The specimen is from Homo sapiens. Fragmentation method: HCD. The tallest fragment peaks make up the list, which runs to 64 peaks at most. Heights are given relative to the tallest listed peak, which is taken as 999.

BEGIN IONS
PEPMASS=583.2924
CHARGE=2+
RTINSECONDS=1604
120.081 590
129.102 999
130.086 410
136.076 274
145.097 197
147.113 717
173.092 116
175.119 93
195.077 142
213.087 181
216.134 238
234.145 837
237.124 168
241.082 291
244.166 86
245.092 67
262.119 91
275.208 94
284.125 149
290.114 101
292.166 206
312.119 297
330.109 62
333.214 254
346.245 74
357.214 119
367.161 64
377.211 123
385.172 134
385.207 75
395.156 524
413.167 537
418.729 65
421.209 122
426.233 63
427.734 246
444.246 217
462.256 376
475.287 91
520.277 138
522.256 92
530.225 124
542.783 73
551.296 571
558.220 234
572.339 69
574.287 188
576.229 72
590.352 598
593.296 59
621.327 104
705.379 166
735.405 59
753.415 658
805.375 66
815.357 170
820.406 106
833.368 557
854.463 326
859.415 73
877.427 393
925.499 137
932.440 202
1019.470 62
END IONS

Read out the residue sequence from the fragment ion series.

Taking the precursor at m/z 583.2924 with its charge of 2+, we get a neutral mass of 1164.570 Da.

Take water plus a proton (19.018) as the start and read the y series from the C-terminus:
y1 147.113: +128.095 = K
y2 234.145: +87.032 = S
y3 333.214: +99.069 = V
y4 462.256: +129.042 = E
y5 590.352: +128.096 = K
y6 753.415: +163.063 = Y
y7 854.463: +101.048 = T
y8 925.499: +71.036 = A
Remainder from the last y ion to MH+: 240.08 = an unassigned stretch

b ions read from the N-terminal end; the starting point is a proton (1.007):
b? 241.082: +240.075 = an unassigned stretch
b? 312.119: +71.037 = A
b? 413.167: +101.048 = T
b? 576.229: +163.062 = Y
b? 833.368: +257.139 = a gap consistent with E + K, or R + T
b? 932.440: +99.072 = V
b? 1019.470: +87.030 = S
From the final b ion to the full peptide (MH+, water subtracted): 128.10 = K

Combined: [240.075 Da]ATYKEVSK. These steps give only the mass of each gap.

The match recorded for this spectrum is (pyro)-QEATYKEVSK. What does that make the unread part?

(pyro)-QE accounts for the 240.075 gap (calc. 240.075).
Whole peptide: calculated 1164.566 Da, measured 1164.570.

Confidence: confident, 99%
Fragment ions: y1-18 at 129.102 | y2 at 234.145 | y1 at 147.113 | y6 at 753.415 | y5 at 590.352 | b7 at 833.368 | b4 at 413.167 | b4-18 at 395.156 | y1-17 at 130.086 | y4 at 462.256 | y7 at 854.463 | b3 at 312.119 | b2 at 241.082 | imm Y at 136.076 | y3 at 333.214 | y7^2 at 427.734 | y2-18 at 216.134 | b5-18 at 558.220 | y4-18 at 444.246 | int YK at 292.166 | b8 at 932.440 | int AT-28 at 145.097 | p-18^2 at 574.287 | a2 at 213.087 | b7-18 at 815.357 | a3 at 284.125 | int YKEV at 520.277 | y8 at 925.499 | a4 at 385.172 | y6^2 at 377.211 | int YKE at 421.209 | int KEV at 357.214 | int AT at 173.092 | int TYKE at 522.256 | b5 at 576.229 | y5-18 at 572.339 | a7 at 805.375 | y7-18^2 at 418.729 | b9 at 1019.470 | y6-18 at 735.405